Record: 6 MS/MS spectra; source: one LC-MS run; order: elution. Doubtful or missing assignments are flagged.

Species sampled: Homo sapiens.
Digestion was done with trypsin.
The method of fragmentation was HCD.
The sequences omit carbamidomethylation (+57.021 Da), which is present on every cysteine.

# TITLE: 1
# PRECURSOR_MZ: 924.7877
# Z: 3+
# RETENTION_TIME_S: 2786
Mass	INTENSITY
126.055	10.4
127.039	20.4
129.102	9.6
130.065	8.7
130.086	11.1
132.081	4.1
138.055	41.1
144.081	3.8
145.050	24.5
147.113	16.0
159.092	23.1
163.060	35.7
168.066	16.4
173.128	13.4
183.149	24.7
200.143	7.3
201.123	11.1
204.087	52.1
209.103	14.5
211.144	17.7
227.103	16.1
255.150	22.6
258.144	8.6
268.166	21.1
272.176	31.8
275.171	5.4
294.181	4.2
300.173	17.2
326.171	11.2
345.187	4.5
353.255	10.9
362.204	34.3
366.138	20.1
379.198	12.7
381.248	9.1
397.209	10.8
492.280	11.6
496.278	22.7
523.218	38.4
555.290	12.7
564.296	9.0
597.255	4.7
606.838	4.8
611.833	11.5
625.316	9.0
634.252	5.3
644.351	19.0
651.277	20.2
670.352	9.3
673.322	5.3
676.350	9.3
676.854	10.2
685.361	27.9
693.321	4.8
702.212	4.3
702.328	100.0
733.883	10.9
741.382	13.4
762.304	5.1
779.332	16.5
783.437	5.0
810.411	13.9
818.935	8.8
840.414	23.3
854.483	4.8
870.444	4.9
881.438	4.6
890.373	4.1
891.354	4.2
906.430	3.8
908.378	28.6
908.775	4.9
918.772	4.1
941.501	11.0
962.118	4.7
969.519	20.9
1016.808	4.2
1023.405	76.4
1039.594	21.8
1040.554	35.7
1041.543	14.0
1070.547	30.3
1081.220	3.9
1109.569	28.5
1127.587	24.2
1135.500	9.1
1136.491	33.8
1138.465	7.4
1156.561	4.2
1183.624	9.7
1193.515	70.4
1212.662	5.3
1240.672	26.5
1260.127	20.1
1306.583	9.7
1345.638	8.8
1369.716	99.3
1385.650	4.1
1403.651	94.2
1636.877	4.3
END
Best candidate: WLSTRPEVASIEPLGLDEQQCSQ(deam)K, 75%; alternatively WLSTRPEVASIEPLGLDEQQ(deam)CSQK, 20%
Protein: Nuclear pore membrane glycoprotein 210 (NUP210, Q8TEM1); Observed mass: 2771.341 Da
Marked peaks, assuming the first: 147.113 (y1), 523.218 (y4), 651.277 (y5), 779.332 (y6), 908.378 (y7), 1023.405 (y8), 1136.491 (y9), 1193.515 (y10), 597.255 (y10²⁺), 1306.583 (y11), 1403.651 (y12), 702.328 (y12²⁺), 300.173 (b2), 644.351 (b5), 870.444 (b7), 969.519 (b8), 1040.554 (b9), 1127.587 (b10), 564.296 (b10²⁺), 1240.672 (b11), 1369.716 (b12), 685.361 (b12²⁺), 733.883 (b13²⁺), 1636.877 (b15), 818.935 (b15²⁺), 129.102 (y1-H2O), 130.086 (y1-NH3), 258.144 (y2-H2O), 634.252 (y5-NH3), 762.304 (y6-NH3), 890.373 (y7-H2O), 891.354 (y7-NH3), 1385.650 (y12-H2O), 693.321 (y12-H2O²⁺), 362.204 (b6-H2O²⁺), 1109.569 (b10-H2O), 555.290 (b10-H2O²⁺), 611.833 (b11-H2O²⁺), 676.350 (b12-H2O²⁺), 676.854 (b12-NH3²⁺), 272.176 (a2), 173.128 (internal-LS-CO), 183.149 (internal-PL-CO), 201.123 (internal-LS), 211.144 (internal-PL), 227.103 (internal-PE), 268.166 (internal-PLG), 326.171 (internal-PEV), 345.187 (internal-STR), 381.248 (internal-PLGL), 397.209 (internal-PEVA), 496.278 (internal-PLGLD), 625.316 (internal-PLGLDE), 159.092 (imm(W))

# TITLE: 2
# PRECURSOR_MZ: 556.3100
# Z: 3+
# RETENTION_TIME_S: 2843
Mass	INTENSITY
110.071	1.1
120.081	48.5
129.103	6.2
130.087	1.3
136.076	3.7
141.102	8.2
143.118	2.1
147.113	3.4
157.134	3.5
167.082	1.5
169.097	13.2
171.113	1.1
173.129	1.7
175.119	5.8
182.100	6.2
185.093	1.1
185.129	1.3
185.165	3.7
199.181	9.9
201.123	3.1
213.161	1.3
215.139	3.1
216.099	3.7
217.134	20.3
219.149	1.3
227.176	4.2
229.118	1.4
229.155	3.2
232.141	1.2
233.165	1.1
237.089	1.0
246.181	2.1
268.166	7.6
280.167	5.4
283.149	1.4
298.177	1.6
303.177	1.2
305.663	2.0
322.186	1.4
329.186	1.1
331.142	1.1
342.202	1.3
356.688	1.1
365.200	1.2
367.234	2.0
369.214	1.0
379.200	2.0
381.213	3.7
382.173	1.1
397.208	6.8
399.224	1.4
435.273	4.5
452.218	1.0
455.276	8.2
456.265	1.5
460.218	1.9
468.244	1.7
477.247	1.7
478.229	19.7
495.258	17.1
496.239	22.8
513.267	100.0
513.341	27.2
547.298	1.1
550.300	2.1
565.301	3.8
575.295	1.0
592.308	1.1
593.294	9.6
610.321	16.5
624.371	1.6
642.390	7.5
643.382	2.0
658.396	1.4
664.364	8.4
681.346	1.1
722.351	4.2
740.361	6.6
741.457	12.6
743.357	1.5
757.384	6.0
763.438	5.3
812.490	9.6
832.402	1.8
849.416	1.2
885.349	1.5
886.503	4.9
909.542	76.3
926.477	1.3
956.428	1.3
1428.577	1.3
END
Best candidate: PSLTNPFPAVEPAVVK isolated at M+1, 90%
Formula: C78H124N18O22; Calculated monoisotopic mass: 1664.9138 Da; Cleavages seen: 13 of 15; Protein: Nuclear pore membrane glycoprotein 210 (NUP210, Q8TEM1); Observed mass: 1665.908 Da (M+1 peak); Stretches of unproven order: P1-S2, P12-A13
Marked peaks: 147.113 (y1), 246.181 (y2), 173.129 (y3²⁺), 513.341 (y5), 642.390 (y6), 741.457 (y7), 812.490 (y8), 909.542 (y9), 455.276 (y9²⁺), 185.093 (b2), 298.177 (b3), 399.224 (b4), 513.267 (b5), 610.321 (b6), 757.384 (b7), 129.103 (y1-H2O), 130.087 (y1-NH3), 229.155 (y2-NH3), 624.371 (y6-H2O), 167.082 (b2-H2O), 280.167 (b3-H2O), 381.213 (b4-H2O), 495.258 (b5-H2O), 496.239 (b5-NH3), 592.308 (b6-H2O), 593.294 (b6-NH3), 740.361 (b7-NH3), 550.300 (precursor-NH3³⁺), 141.102 (internal-PA-CO), 143.118 (internal-AV-CO), 169.097 (internal-PA), 171.113 (internal-AV), 201.123 (internal-SL), 215.139 (internal-LT), 216.099 (internal-TN), 229.118 (internal-VE), 268.166 (internal-PAV), 367.234 (internal-PAVV), 397.208 (internal-PAVE), 460.218 (internal-TNPF), 565.301 (internal-PAVEPA), 120.081 (imm(F))

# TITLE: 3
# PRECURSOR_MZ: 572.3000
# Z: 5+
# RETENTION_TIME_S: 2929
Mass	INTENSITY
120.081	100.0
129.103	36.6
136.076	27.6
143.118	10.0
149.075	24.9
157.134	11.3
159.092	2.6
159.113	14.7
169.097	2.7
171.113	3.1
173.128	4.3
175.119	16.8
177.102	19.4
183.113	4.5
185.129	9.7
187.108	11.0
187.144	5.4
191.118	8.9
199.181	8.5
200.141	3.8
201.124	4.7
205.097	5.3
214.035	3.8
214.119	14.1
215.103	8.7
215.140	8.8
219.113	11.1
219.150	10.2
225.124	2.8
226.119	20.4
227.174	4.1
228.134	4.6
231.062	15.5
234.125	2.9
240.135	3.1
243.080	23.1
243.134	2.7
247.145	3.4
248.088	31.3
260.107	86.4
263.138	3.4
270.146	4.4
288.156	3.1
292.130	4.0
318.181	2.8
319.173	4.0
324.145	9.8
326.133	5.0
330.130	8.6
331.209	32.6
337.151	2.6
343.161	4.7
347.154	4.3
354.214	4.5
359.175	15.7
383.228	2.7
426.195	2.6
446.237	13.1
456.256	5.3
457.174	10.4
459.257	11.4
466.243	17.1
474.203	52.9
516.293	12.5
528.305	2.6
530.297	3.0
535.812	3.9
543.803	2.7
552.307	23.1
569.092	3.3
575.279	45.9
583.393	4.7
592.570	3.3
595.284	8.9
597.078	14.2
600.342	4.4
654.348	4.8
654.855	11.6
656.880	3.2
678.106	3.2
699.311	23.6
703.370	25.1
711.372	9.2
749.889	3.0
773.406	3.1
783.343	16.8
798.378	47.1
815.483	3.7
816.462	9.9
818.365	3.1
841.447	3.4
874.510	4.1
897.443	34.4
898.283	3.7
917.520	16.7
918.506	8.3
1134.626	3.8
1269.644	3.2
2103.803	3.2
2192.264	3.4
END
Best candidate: MQVDPQKYKGIFNGFSVTLKEDGVR isolated at M+1, 85%
Formula: C128H202N34O38S; Calculated monoisotopic mass: 2855.4640 Da; Cleavages seen: 15 of 24; Protein: Solute carrier family 25 member 3 (SLC25A3, Q00325); Observed mass: 2856.464 Da (M+1 peak); Stretches of unproven order: M1-Q2, P5-Q6, K7-G10, I11-F12, G14-F15, S16-V17, G23-V24
Marked peaks: 175.119 (y1), 331.209 (y3), 446.237 (y4), 575.279 (y5), 703.370 (y6), 816.462 (y7), 459.257 (y8²⁺), 552.307 (y10²⁺), 654.348 (y12²⁺), 711.372 (y13²⁺), 841.447 (y15²⁺), 260.107 (b2), 359.175 (b3), 474.203 (b4), 699.311 (b6), 243.080 (b2-NH3), 457.174 (b4-NH3), 143.118 (internal-GI-CO), 159.113 (internal-SV-CO), 169.097 (internal-SV-H2O), 171.113 (internal-GI), 173.128 (internal-VT-CO), 177.102 (internal-GF-CO), 183.113 (internal-VT-H2O), 187.108 (internal-SV), 187.144 (internal-TL-CO), 200.141 (internal-QV-CO), 201.124 (internal-VT), 205.097 (internal-GF), 215.103 (internal-VD), 215.140 (internal-TL), 226.119 (internal-PQ), 228.134 (internal-QV), 270.146 (internal-SVT-H2O), 288.156 (internal-SVT), 292.130 (internal-GFS), 318.181 (internal-GIF), 343.161 (internal-QVD), 354.214 (internal-PQK), 120.081 (imm(F)), 136.076 (imm(Y)), 654.855 (y12²⁺ isotope)

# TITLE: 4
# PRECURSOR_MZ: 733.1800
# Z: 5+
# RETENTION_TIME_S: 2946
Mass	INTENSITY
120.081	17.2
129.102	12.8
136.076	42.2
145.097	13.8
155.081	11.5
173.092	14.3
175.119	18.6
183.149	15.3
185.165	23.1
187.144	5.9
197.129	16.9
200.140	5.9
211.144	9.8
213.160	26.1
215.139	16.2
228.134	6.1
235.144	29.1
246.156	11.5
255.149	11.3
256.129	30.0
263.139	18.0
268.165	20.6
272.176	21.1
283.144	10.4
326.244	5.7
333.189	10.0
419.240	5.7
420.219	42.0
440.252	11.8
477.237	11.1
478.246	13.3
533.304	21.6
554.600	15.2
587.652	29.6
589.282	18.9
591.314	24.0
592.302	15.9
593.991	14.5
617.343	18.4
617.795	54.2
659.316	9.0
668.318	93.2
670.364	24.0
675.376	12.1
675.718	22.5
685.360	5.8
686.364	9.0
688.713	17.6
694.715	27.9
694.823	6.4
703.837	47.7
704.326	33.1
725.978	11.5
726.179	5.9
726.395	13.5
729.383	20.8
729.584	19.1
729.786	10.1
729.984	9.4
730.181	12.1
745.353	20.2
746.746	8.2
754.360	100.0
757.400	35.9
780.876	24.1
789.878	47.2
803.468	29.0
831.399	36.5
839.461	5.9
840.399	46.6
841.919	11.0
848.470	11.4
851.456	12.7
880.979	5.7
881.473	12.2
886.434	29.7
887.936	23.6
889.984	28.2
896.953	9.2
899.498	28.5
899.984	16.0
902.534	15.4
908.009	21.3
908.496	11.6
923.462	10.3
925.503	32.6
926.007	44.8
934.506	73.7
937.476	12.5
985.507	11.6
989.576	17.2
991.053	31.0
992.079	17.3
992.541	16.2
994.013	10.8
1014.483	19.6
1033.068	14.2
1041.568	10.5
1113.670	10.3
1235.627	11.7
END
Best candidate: (ac)-KLHGLQAILVHEASGTTAITATATGYQESHLSSAR, 90%
Formula: C158H257N47O53; Calculated monoisotopic mass: 3660.8860 Da; Cleavages seen: 17 of 34; Protein: Nuclear pore membrane glycoprotein 210 (NUP210, Q8TEM1); Observed mass: 3660.864 Da; Stretches of unproven order: K1-T17, Y26-Q27
Marked peaks: 175.119 (y1), 246.156 (y2), 333.189 (y3), 420.219 (y4), 533.304 (y5), 670.364 (y6), 757.400 (y7), 886.434 (y8), 589.282 (y10²⁺), 617.795 (y11²⁺), 668.318 (y12²⁺), 703.837 (y13²⁺), 754.360 (y14²⁺), 789.878 (y15²⁺), 840.399 (y16²⁺), 896.953 (y17²⁺), 899.984 (b17²⁺), 659.316 (y12-H2O²⁺), 694.823 (y13-H2O²⁺), 745.353 (y14-H2O²⁺), 780.876 (y15-H2O²⁺), 831.399 (y16-H2O²⁺), 887.936 (y17-H2O²⁺), 923.462 (y18-H2O²⁺), 729.584 (precursor-H2O⁵⁺), 729.786 (precursor-NH3⁵⁺), 145.097 (internal-TA-CO), 155.081 (internal-TA-H2O), 173.092 (internal-TA), 185.165 (internal-LV-CO), 187.144 (internal-IT-CO), 197.129 (internal-IT-H2O), 213.160 (internal-LV), 215.139 (internal-IT), 326.244 (internal-ILV), 136.076 (imm(Y)), 729.984 (precursor-NH3⁵⁺ isotope), 730.181 (precursor-NH3⁵⁺ 2nd isotope)

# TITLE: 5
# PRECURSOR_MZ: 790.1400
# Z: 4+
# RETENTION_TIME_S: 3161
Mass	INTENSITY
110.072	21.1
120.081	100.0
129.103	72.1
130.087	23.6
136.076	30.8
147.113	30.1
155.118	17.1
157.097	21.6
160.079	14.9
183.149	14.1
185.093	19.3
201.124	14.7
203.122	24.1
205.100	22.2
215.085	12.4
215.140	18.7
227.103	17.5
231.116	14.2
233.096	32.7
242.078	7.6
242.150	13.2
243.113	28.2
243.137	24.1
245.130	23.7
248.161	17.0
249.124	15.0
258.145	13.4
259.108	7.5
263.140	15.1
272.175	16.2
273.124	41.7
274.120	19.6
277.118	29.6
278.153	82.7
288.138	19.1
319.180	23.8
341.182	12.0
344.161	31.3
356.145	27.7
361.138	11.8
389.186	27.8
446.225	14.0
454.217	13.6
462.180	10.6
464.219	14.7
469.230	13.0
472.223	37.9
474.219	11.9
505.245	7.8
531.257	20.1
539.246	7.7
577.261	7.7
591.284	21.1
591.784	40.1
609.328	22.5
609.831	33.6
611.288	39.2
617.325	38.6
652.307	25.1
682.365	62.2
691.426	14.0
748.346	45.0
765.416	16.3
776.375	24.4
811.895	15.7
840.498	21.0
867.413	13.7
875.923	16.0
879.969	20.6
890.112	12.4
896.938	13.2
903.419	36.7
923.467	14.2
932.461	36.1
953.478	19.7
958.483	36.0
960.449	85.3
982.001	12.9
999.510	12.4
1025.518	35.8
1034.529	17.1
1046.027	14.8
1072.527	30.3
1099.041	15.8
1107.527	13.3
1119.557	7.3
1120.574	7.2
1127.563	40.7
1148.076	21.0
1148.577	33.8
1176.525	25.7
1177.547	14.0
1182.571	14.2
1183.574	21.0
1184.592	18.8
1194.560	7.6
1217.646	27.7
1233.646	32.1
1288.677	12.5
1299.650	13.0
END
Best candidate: (ac)-GVMTTGSDIGFSVIQAHDVQNPLHFGEMK, 90%
Formula: C138H213N37O44S2; Calculated monoisotopic mass: 3156.5009 Da; Cleavages seen: 16 of 28; Protein: Nuclear pore membrane glycoprotein 210 (NUP210, Q8TEM1); Observed mass: 3156.531 Da; Stretches of unproven order: G1-I9, H17-D18, V19-Q20, P22-L23, G26-E27
Marked peaks: 147.113 (y1), 278.153 (y2), 464.219 (y4), 611.288 (y5), 748.346 (y6), 958.483 (y8), 1072.527 (y9), 1299.650 (y11), 776.375 (y13²⁺), 811.895 (y14²⁺), 875.923 (y15²⁺), 932.461 (y16²⁺), 982.001 (y17²⁺), 1025.518 (y18²⁺), 1099.041 (y19²⁺), 1127.563 (y20²⁺), 129.103 (y1-H2O), 130.087 (y1-NH3), 389.186 (y3-H2O), 1182.571 (y10-H2O), 591.784 (y10-H2O²⁺), 867.413 (y15-NH3²⁺), 923.467 (y16-H2O²⁺), 361.138 (internal-TGSD), 110.072 (imm(H)), 120.081 (imm(F))

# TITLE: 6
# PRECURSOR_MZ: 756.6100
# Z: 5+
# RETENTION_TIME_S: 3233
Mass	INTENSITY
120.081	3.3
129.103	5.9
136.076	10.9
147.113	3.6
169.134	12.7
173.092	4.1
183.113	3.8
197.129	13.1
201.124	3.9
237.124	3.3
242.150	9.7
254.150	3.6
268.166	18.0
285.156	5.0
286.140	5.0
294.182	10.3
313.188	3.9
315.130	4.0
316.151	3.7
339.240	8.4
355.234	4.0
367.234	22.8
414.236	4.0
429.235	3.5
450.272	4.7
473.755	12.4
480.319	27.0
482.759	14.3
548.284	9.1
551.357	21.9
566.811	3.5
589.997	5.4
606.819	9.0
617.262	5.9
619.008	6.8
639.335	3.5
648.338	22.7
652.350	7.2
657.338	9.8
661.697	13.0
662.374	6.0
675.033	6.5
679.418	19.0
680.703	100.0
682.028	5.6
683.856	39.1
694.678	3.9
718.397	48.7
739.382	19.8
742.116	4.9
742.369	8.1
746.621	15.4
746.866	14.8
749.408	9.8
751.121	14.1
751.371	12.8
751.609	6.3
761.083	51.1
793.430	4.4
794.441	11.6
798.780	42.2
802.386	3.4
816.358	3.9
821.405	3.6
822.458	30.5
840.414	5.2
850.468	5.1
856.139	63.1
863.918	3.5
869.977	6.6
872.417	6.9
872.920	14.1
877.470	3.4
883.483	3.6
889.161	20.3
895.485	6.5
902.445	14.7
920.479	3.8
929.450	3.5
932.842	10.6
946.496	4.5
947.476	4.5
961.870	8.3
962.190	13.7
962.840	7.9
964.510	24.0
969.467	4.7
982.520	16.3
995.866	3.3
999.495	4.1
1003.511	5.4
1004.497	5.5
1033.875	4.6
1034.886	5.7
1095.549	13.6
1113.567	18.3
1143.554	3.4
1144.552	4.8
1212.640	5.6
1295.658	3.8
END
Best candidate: PVAVLAQDTSMVTALQLGQSSLVLGHRSIRMQGASR isolated at M+1, 80%; alternatively PVAVLAQDTSMVTALQLGQ(deam)SSLVLGHRSIRMQGASR, 5%
Protein: Nuclear pore membrane glycoprotein 210 (NUP210, Q8TEM1); Observed mass: 3778.014 Da (M+1 peak)
Marked peaks, assuming the first: 589.997 (y16³⁺), 619.008 (y17³⁺), 661.697 (y18³⁺), 680.703 (y19³⁺), 718.397 (y20³⁺), 761.083 (y21³⁺), 798.780 (y22³⁺), 822.458 (y23³⁺), 856.139 (y24³⁺), 889.161 (y25³⁺), 932.842 (y26³⁺), 1033.875 (y29³⁺), 197.129 (b2), 268.166 (b3), 367.234 (b4), 480.319 (b5), 551.357 (b6), 679.418 (b7), 794.441 (b8), 895.485 (b9), 982.520 (b10), 1113.567 (b11), 1212.640 (b12), 316.151 (y6-H2O²⁺), 964.510 (b10-H2O), 1095.549 (b11-H2O), 1295.658 (b13-H2O), 169.134 (a2), 339.240 (a4), 173.092 (internal-TA), 183.113 (internal-VT-H2O), 201.124 (internal-VT), 242.150 (internal-LQ), 313.188 (internal-LAQ), 315.130 (internal-AQD), 355.234 (internal-LQL), 414.236 (internal-TALQ)